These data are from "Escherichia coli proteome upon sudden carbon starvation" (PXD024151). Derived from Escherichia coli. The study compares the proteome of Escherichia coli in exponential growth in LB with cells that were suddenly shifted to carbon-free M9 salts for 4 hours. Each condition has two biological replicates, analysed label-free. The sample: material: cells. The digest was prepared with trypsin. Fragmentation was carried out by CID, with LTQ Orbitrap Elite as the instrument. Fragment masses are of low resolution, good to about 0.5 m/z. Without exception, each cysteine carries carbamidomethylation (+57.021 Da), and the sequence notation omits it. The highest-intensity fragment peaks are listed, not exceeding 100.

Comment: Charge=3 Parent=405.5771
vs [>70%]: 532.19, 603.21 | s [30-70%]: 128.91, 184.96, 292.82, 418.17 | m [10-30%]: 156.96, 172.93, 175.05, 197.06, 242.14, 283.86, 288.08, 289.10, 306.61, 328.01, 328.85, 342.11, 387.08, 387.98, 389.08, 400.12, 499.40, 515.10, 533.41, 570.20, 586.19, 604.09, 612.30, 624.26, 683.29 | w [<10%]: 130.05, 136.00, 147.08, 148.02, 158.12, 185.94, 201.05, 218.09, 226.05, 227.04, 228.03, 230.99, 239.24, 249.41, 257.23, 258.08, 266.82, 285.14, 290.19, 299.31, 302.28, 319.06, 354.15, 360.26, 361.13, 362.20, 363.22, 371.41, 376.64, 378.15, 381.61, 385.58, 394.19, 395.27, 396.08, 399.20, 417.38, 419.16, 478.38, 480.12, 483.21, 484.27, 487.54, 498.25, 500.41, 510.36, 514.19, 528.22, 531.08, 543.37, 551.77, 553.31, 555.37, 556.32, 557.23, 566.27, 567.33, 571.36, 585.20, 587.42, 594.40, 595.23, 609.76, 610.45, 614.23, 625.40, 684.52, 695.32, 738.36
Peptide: LKQELANGTLK (confidence 99%)
Formula: C53H95N15O17; Mass error: +5.3 ppm; Share of listed intensity explained: 31%; Backbone bonds with an ion: 6 of 10; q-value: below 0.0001; Protein match: Multidrug efflux pump subunit AcrA (acrA, P0AE07); Position in protein: 226-236; Taxon: Escherichia coli
Fragment annotation: y1 +K at 147.08 | y3 +TL at 361.13 | y4 +G at 418.17 | y5 +N at 532.19 | y5 2+ at 266.82 | y6 +A at 603.21 | b2 +LK at 242.14 | b5 +QEL at 612.30 | b5 2+ at 306.61 | b6 +A at 683.29 | b6 2+ or a3 at 342.11 | y4 isotope at 419.16 | y6 isotope at 604.09